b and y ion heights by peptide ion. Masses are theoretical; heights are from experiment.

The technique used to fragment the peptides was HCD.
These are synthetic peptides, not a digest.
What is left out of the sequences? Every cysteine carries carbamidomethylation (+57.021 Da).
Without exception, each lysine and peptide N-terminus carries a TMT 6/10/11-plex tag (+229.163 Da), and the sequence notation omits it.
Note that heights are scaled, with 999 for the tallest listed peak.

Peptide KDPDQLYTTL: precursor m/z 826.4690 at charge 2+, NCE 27
233.15 | 160 y2
334.20 | 60 y3
497.26 | 30 y4
521.80 | 370 b5++
578.34 | 859 b6++
587.43 | 60 b1
659.87 | 999 b7++
702.46 | 300 b2
710.40 | 649 b8++
738.40 | 40 y6
760.92 | 260 b9++
914.53 | 70 b4
950.48 | 50 y8
1042.59 | 30 b5
1155.68 | 50 b6
1318.74 | 10 b7

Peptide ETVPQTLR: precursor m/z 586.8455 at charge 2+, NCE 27
175.12 | 989 y1
288.20 | 40 y2
359.21 | 430 b1
389.25 | 50 y3
460.26 | 190 b2
559.33 | 999 b3
614.36 | 509 y5
713.43 | 100 y6
784.44 | 170 b5
814.48 | 280 y7
885.49 | 190 b6
998.57 | 270 b7

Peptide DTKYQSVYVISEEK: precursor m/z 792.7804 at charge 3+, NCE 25
640.87 | 500 b7++
721.39 | 749 y4
722.40 | 749 b8++
771.93 | 999 b9++
828.47 | 749 b10++
834.48 | 500 y5

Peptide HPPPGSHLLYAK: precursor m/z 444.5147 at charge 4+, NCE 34
184.12 | 60 b1++
232.64 | 40 b2++
281.17 | 20 b3++
305.69 | 20 y3++
313.84 | 270 b7+++
351.53 | 100 b8+++
358.21 | 40 b5++
367.23 | 999 b1
376.28 | 390 y1
389.23 | 20 b9+++
401.72 | 80 b6++
437.93 | 20 y10+++
447.31 | 719 y2
464.28 | 90 b2
470.25 | 659 b7++
487.31 | 20 y6++
526.80 | 100 b8++
559.33 | 10 y8++
583.34 | 20 b9++
607.86 | 140 y9++
610.38 | 939 y3
656.38 | 120 y10++
715.41 | 40 b5
723.46 | 320 y4
802.44 | 130 b6
836.54 | 50 y5

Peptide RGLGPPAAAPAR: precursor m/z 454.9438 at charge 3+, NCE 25
172.11 | 30 y3++
175.12 | 549 y1
193.64 | 40 b1++
222.15 | 50 b2++
278.69 | 40 b3++
307.20 | 300 b4++
327.19 | 110 y7++
343.21 | 170 y3
355.73 | 599 b5++
375.72 | 270 y8++
404.26 | 180 b6++
414.25 | 150 y4
439.77 | 260 b7++
475.29 | 370 b8++
485.28 | 310 y5
510.81 | 999 b9++
556.32 | 240 y6
559.34 | 140 b10++
594.86 | 749 b11++
613.40 | 120 b4
653.37 | 879 y7
750.43 | 140 y8
807.45 | 40 y9
920.53 | 30 y10
949.58 | 20 b8
1020.62 | 60 b9

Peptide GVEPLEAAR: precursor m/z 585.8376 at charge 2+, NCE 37
175.12 | 689 y1
246.16 | 60 y2
287.19 | 190 b1
317.19 | 490 y3
386.26 | 250 b2
446.24 | 50 y4
515.30 | 999 b3
612.36 | 160 b4
656.37 | 749 y6
725.44 | 400 b5
785.42 | 140 y7
854.48 | 589 b6
884.48 | 90 y8
925.52 | 270 b7

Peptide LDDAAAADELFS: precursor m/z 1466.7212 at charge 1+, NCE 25
343.25 | 110 b1
458.28 | 380 b2
573.31 | 799 b3
644.35 | 280 b4
715.38 | 509 b5
786.42 | 569 b6
857.46 | 519 b7
972.48 | 999 b8
1101.53 | 689 b9
1214.61 | 949 b10
1361.68 | 849 b11

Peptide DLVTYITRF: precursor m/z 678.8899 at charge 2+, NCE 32
166.09 | 170 y1
345.20 | 659 b1
423.24 | 90 y3
458.28 | 480 b2
557.35 | 410 b3
596.35 | 959 b8++
658.40 | 599 b4
699.38 | 170 y5
800.43 | 450 y6
821.46 | 999 b5
899.50 | 360 y7
934.54 | 599 b6
1012.58 | 899 y8
1035.59 | 270 b7

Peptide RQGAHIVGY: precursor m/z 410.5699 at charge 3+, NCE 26
182.08 | 110 y1
239.10 | 120 y2
338.17 | 10 y3
390.23 | 999 b5++
446.77 | 559 b6++
496.30 | 190 b7++
524.81 | 120 b8++
642.39 | 10 b4
779.45 | 50 b5

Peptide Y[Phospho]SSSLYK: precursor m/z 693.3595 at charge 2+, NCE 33
376.28 | 999 y1
473.20 | 569 b1
539.34 | 609 y2
560.23 | 230 b2
647.26 | 110 b3
652.42 | 230 y3
734.30 | 180 b4
739.46 | 240 y4
826.49 | 230 y5
847.38 | 240 b5
913.52 | 310 y6
1010.44 | 340 b6

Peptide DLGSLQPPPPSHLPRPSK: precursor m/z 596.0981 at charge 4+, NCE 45
345.20 | 310 b1
355.22 | 20 y7+++
376.28 | 430 y1
384.23 | 20 y8+++
407.26 | 80 y5++
416.59 | 50 y9+++
448.94 | 100 y10+++
458.28 | 180 b2
463.31 | 40 y2
463.80 | 50 y6++
515.30 | 360 b3
532.33 | 50 y7++
560.36 | 210 y3
575.85 | 100 y8++
602.33 | 999 b4
624.37 | 539 y9++
640.36 | 20 b16+++
672.90 | 679 y10++
715.42 | 250 b5
721.43 | 210 y11++
769.95 | 30 y12++
813.51 | 100 y5
833.46 | 20 b14++
843.48 | 150 b6
926.60 | 50 y6
1063.66 | 40 y7
1150.69 | 30 y8
1247.74 | 140 y9
1344.79 | 120 y10

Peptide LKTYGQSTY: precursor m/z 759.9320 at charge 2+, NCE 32
182.08 | 80 y1
283.13 | 110 y2
343.25 | 130 b1
370.16 | 30 y3
482.82 | 210 b4++
511.33 | 170 b5++
555.24 | 10 y5
575.36 | 979 b6++
618.87 | 999 b7++
669.40 | 729 b8++
700.51 | 110 b2
801.56 | 110 b3
964.62 | 110 b4
1021.64 | 140 b5
1149.70 | 190 b6
1176.61 | 160 y8
1236.74 | 70 b7

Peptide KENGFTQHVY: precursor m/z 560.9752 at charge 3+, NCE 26
281.15 | 77 y2
517.81 | 26 b5++
568.33 | 77 b6++
632.36 | 999 b7++
700.89 | 410 b8++